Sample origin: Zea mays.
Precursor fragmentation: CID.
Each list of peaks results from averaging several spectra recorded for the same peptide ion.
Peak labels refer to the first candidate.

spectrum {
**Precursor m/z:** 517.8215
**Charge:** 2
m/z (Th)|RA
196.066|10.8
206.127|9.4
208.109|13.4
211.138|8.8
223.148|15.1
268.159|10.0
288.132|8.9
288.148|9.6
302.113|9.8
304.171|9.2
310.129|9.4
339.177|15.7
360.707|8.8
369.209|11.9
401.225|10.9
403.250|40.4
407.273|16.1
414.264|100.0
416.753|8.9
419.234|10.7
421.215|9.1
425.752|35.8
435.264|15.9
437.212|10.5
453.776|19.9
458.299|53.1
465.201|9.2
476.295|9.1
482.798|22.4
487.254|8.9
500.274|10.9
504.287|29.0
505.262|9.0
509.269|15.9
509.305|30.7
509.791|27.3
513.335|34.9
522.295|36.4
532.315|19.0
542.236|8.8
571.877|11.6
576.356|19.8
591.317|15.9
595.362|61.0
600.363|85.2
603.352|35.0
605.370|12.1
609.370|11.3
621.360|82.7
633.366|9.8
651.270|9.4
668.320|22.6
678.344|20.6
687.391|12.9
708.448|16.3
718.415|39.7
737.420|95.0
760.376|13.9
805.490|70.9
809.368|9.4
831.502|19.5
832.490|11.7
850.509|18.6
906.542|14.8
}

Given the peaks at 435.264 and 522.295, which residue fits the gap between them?
The residue matching the gap of 87.031 is serine (S), residue mass 87.032.

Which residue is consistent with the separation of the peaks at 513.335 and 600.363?
Gap 87.028: serine (S), residue mass 87.032.

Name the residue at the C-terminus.
Lysine, i.e. K.

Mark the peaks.
y4 at 414.264; y5 at 513.335; y6 at 600.363; y7 at 737.420; y7(2+) at 369.209; y8 at 850.509; y8(2+) at 425.752; b4 at 435.264; b5 at 522.295; b6 at 621.360; b7 at 718.415; b8 at 831.502; y7-NH3(2+) at 360.707; y8-H2O at 832.490; y8-H2O(2+) at 416.753; b5-H2O at 504.287; b6-H2O at 603.352; a4 at 407.273; precursor-NH3(2+) at 509.305; int(PI) at 211.138; int(PIG) at 268.159; int(HSVP) at 421.215

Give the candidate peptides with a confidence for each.
- ALLHSVPIGK (0.99)

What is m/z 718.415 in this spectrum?
m/z 718.415: b7, the first 7 residues (ALLHSVP), charge 1+.

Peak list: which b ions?
b4, b5, b6, b7 and b8.

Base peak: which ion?
It is y4 at m/z 414.264: the last 4 residues (PIGK), charge 1+.